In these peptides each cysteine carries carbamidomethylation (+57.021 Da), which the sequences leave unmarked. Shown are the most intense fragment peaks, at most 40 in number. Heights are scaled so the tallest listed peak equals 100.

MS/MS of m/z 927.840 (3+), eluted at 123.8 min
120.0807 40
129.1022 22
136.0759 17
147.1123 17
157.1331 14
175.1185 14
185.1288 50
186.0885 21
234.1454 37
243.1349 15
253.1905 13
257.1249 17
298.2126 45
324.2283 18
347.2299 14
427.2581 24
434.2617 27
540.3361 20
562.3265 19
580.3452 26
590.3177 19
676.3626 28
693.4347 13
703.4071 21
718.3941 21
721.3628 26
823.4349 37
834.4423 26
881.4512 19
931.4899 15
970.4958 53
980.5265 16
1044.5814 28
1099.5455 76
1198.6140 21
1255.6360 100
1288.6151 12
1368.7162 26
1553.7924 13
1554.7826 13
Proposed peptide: LAIIEYMPLLAGQLGVEFFNQSLSK, probability 0.90
Calculated mass: 2780.4823 Da | Share of listed intensity explained: 85% | Bonds covered: 20 of 24 | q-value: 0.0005 | Observed mass: 2780.498 Da | Order not fixed by the main ion series: L1-A2, I4-E5, L10-A11, G12-Q13
Peak assignments: 1255.6360 [y11] | 1099.5455 [y9] | 970.4958 [y8] | 185.1288 [b2] | 298.2126 [b3] | 120.0807 [F immonium] | 234.1454 [y2] | 823.4349 [y7] | 1044.5814 [b9] | 676.3626 [y6] | 434.2617 [y4] | 1368.7162 [y12] | 580.3452 [int PLLAGQ] | 834.4423 [b7] | 427.2581 [int AIIE] | 129.1022 [y1-H2O] | 1198.6140 [y10] | 186.0885 [int GQ] | 703.4071 [b6] | 540.3361 [b5] | 562.3265 [y5] | 324.2283 [int PLL] | 147.1123 [y1] | 257.1249 [int AGQ] | 136.0759 [Y immonium] | 931.4899 [b8] | 243.1349 [int IE] | 347.2299 [y3] | 157.1331 [a2] | 1554.7826 [y14 13C] | 1553.7924 [y14]

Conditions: Enzymatic digestion was performed using trypsin. Recorded on Q Exactive HF.